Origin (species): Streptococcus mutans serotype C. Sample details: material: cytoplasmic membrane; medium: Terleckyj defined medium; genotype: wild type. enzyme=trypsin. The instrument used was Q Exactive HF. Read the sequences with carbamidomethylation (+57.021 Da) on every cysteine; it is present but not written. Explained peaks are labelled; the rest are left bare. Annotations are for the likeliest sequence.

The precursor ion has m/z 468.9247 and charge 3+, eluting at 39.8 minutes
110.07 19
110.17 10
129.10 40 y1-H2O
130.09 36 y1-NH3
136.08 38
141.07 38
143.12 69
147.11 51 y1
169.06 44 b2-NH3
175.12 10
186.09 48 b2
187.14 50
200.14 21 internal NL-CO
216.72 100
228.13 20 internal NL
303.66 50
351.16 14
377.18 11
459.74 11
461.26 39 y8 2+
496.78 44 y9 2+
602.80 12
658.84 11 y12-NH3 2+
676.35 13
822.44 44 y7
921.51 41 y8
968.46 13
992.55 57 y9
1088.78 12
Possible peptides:
* ANNLAVGDRFTVK: 0.90
PTMs: none
Formula: C61H101N19O19
Precursor error: +0.1 ppm
Matched intensity: 51%
Bonds covered: 5 of 12
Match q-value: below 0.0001
Species: Streptococcus mutans
Measured neutral mass: 1403.752 Da